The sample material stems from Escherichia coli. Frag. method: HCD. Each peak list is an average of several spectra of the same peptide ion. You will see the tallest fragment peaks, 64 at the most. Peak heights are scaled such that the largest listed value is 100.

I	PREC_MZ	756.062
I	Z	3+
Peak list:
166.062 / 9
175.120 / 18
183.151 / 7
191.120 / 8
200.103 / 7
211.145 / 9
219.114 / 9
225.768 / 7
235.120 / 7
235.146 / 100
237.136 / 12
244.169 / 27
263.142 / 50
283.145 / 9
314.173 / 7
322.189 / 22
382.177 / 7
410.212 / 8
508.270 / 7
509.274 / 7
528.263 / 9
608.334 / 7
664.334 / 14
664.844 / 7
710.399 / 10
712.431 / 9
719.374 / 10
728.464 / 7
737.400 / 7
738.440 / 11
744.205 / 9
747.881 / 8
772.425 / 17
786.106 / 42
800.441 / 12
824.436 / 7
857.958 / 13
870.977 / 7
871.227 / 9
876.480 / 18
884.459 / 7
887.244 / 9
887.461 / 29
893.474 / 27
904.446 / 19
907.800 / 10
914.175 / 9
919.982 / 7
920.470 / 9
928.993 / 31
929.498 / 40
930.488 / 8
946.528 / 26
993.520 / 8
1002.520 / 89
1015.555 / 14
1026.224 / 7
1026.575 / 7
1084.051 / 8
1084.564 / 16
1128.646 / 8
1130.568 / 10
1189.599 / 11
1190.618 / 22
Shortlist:
- VYFAADEQTLLKN(+0.98)GNQTKPK, probability 0.99
Mods: deamidation on N13
Monoisotopic mass: 2265.1641 Da
Bond coverage: 11 of 19
Source protein: Negative modulator of initiation of replication (seqA, P0AFY8)
Organism: Escherichia coli
Residues whose order the peaks leave open: E7-L10, G14-K18, P19-K20
Annotated peaks: FA-CO internal at 191.120; FA internal at 219.114; a2 at 235.146; y2 at 244.169; b2 at 263.142; YFA internal at 382.177; b3 at 410.212; y9^2+ at 508.270; b13^2+ at 747.881; y7 at 772.425; y14^2+ at 800.441; y15^2+ at 857.958; y16-H2O^2+ at 884.459; y8 at 887.461; y16^2+ at 893.474; y17-H2O^2+ at 919.982; y17-NH3^2+ at 920.470; y17^2+ at 928.993; y17^2+ 13C at 929.498; y18-H2O^2+ at 993.520; y18^2+ at 1002.520; y9 at 1015.555; y19^2+ at 1084.051; y19^2+ 13C at 1084.564; y10 at 1128.646